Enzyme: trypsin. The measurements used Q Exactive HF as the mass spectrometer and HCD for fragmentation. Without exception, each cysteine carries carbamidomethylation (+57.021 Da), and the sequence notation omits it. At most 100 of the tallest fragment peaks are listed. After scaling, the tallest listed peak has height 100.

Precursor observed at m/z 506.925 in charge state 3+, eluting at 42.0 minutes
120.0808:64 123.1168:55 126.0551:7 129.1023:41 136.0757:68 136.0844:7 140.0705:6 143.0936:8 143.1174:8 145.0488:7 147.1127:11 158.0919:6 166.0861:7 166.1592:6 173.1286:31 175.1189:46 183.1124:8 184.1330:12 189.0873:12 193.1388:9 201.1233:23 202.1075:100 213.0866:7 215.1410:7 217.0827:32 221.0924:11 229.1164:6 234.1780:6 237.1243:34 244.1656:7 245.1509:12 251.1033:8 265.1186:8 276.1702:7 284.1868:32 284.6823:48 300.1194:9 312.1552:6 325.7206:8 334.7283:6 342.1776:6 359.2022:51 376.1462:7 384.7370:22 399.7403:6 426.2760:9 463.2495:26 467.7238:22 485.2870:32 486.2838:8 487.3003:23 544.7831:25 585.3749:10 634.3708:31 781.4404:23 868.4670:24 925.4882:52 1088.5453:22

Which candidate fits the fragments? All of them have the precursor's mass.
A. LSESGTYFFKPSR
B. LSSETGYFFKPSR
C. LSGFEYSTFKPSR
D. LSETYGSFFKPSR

D fits best.

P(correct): 0.99
Fragment annotation:
- y1, 175.1189
- y3, 359.2022
- y4, 487.3003
- y5, 634.3708
- y6, 781.4404
- y7, 868.4670
- y8, 925.4882
- y8++, 463.2495
- y9, 1088.5453
- y9++, 544.7831
- b2, 201.1233
- y1-NH3, 158.0919
- y3-NH3, 342.1776
- b2-H2O, 183.1124
- b3-H2O, 312.1552
- a2, 173.1286
- SE-CO internal, 189.0873
- SE internal, 217.0827
- YG internal, 221.0924
- TY-CO internal, 237.1243
- TY internal, 265.1186
- FK internal, 276.1702
- Imm-F, 120.0808
- Imm-Y, 136.0757